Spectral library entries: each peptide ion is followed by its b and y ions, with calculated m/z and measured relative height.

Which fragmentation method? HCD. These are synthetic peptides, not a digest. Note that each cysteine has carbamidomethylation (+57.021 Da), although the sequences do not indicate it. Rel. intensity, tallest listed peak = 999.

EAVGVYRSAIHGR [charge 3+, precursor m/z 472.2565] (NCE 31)
<pre>
(175.119 30) y1
(185.103 30) y3^2+
(201.087 70) b2
(232.140 30) y2
(369.199 70) y3
(398.730 20) y7^2+
(480.262 240) y8^2+
(482.283 30) y4
(529.796 100) y9^2+
(553.320 10) y5
(558.307 999) y10^2+
(607.841 310) y11^2+
(640.353 40) y6
(643.360 70) y12^2+
</pre>

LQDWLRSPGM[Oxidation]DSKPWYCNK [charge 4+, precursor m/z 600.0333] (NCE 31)
<pre>
(147.113 280) y1
(242.150 426) b2
(261.156 171) y2
(357.177 110) b3
(421.186 110) y3
(434.195 317) y6^2+
(498.242 85) y7^2+
(541.758 207) y8^2+
(581.264 85) y14^3+
(584.250 171) y4
(600.795 999) b10^2+
(618.959 97) y15^3+
(659.649 122) b16^3+
(680.985 146) y16^3+
(701.300 49) y11^2+
(701.825 49) b12^2+
(719.328 828) y17^3+
(751.007 61) b18^3+
(762.014 158) y18^3+
(770.329 146) y5
(867.382 926) y6
(871.393 49) y14^2+
(927.935 61) y15^2+
</pre>

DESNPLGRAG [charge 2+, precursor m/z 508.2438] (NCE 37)
<pre>
(147.076 10) y2
(245.077 330) b2
(285.672 170) y6^2+
(303.178 30) y3
(332.109 50) b3
(360.199 260) y4
(473.283 170) y5
(570.336 999) y6
(684.379 140) y7
(771.411 260) y8
</pre>

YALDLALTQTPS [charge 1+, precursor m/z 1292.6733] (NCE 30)
<pre>
(203.103 260) y2
(235.108 220) b2
(304.150 130) y3
(348.192 320) b3
(463.219 899) b4
(576.303 440) b5
(647.340 999) b6
(760.424 330) b7
(861.472 180) b8
(989.530 60) b9
(1090.578 110) b10
</pre>

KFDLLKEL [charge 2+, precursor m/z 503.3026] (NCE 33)
<pre>
(132.102 312) y1
(261.145 156) y2
(389.239 780) y3
(391.198 281) b3
(437.755 593) b7^2+
(502.324 187) y4
(504.282 343) b4
(615.408 156) y5
(617.366 999) b5
(730.435 406) y6
(745.461 562) b6
(874.503 219) b7
(877.503 437) y7
</pre>

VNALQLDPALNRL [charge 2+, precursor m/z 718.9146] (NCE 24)
<pre>
(214.119 260) b2
(285.156 749) b3
(288.203 50) y2
(398.240 290) b4
(402.246 140) y3
(515.330 70) y4
(520.298 60) y9^2+
(526.298 230) b5
(576.840 70) y10^2+
(586.367 30) y5
(612.359 60) y11^2+
(639.382 190) b6
(653.367 60) b12^2+
(669.380 50) y12^2+
(683.420 999) y6
(754.409 230) b7
(798.447 559) y7
(911.531 539) y8
(922.499 20) b9
(1035.583 40) b10
(1039.589 569) y9
(1149.626 10) b11
(1152.674 150) y10
(1223.711 100) y11
</pre>

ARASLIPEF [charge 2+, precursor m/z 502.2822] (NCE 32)
<pre>
(166.086 150) y1
(295.129 40) y2
(386.215 10) b4
(392.182 400) y3
(499.299 270) b5
(612.383 999) b6
(838.478 180) b8
</pre>

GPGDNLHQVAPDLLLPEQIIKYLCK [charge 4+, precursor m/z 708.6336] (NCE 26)
<pre>
(147.113 30) y1
(155.081 100) b2
(212.103 30) b3
(307.143 90) y2
(327.130 80) b4
(346.162 10) b7^2+
(410.191 200) b8^2+
(412.739 10) y6^2+
(420.228 30) y3
(431.241 10) y10^3+
(441.173 10) b5
(459.725 280) b9^2+
(468.935 10) y11^3+
(495.244 639) b10^2+
(533.310 40) y8^2+
(543.770 40) b11^2+
(554.257 10) b6
(583.291 70) y4
(597.831 10) y9^2+
(601.283 120) b12^2+
(615.018 849) y15^3+
(638.697 120) y16^3+
(646.358 889) y10^2+
(657.826 240) b13^2+
(691.316 70) b7
(702.900 450) y11^2+
(711.386 70) y5
(714.367 200) b14^2+
(759.442 300) y12^2+
(760.092 40) y19^3+
(770.910 80) b15^2+
(815.984 150) y13^2+
(819.374 50) b8
(824.470 70) y6
(835.801 40) y21^3+
(873.497 130) y14^2+
(874.144 30) y22^3+
(893.151 290) y23^3+
(918.443 120) b9
(922.023 999) y15^2+
(937.554 40) y7
(957.542 160) y16^2+
(989.480 410) b10
(1007.076 40) y17^2+
(1065.613 20) y8
(1201.560 20) b12
(1291.708 270) y10
(1314.644 20) b13
(1404.792 30) y11
(1427.728 10) b14
</pre>

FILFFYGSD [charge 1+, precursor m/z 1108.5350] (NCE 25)
<pre>
(221.077 40) y2
(261.160 619) b2
(278.098 100) y3
(374.244 999) b3
(441.162 470) y4
(521.312 919) b4
(588.230 589) y5
(668.381 599) b5
(735.298 420) y6
(831.444 340) b6
(848.383 190) y7
(888.465 120) b7
(975.497 110) b8
</pre>

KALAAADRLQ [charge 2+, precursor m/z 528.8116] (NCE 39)
<pre>
(147.076 101) y1
(200.139 177) b2
(313.223 114) b3
(384.261 89) b4
(399.235 76) b8^2+
(416.262 341) y3
(455.298 25) b5
(531.289 76) y4
(602.326 265) y5
(641.362 13) b7
(673.363 658) y6
(744.400 999) y7
(857.484 898) y8
(928.521 759) y9
</pre>